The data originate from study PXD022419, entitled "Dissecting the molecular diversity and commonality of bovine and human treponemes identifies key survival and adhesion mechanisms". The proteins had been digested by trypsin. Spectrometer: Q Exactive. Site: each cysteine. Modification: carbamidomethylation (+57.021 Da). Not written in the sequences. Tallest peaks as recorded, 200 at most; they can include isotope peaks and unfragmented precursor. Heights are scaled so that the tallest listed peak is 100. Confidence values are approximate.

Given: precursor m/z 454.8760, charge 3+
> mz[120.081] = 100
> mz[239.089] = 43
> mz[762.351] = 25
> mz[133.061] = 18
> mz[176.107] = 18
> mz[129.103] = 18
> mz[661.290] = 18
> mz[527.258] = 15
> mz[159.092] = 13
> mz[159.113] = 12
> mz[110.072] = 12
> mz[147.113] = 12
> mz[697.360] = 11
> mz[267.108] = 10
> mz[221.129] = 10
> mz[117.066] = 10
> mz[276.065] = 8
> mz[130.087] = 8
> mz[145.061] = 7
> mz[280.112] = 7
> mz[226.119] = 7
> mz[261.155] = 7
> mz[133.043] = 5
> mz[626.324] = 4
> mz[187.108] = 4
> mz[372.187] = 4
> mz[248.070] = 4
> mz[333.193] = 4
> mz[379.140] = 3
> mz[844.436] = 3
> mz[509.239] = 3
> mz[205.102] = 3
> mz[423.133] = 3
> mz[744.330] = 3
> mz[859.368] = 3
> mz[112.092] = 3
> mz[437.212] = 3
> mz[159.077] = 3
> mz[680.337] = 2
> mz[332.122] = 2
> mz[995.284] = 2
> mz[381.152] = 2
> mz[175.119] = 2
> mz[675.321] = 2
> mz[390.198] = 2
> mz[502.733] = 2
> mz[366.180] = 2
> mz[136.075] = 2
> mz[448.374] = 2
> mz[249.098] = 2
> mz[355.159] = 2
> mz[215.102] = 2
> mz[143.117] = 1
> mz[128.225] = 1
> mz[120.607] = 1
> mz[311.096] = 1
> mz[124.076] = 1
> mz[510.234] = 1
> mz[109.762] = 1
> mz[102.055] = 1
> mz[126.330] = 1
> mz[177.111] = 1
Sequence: GSVDCFAVHENK - secure
Mods: only the fixed ones | Error: +2.0 ppm | Intensity explained: 60% | Bond coverage: 9 of 11 | Residues the ladder does not order: G1-S2, V3-D4
Matched peaks: {"102.06": "E immonium", "110.07": "H immonium", "117.07": "a2", "120.08": "F immonium", "129.10": "y1-H2O", "130.09": "y1-NH3", "133.04": "C(cam) immonium", "145.06": "b2", "147.11": "y1", "159.11": "int SV-CO", "187.11": "int SV", "215.10": "int VD", "226.12": "b3-H2O", "248.07": "int DC-CO", "249.10": "int HE-H2O", "261.16": "y2", "267.11": "int HE", "276.07": "int DC", "366.18": "int VHE", "372.19": "y3-H2O", "379.14": "int CFA", "381.15": "int HEN", "390.20": "y3", "423.13": "int DCF", "437.21": "int AVHE", "502.73": "y8++", "509.24": "y4-H2O", "510.23": "y4-NH3", "527.26": "y4", "626.32": "y5", "680.34": "y6-NH3", "697.36": "y6", "844.44": "y7"}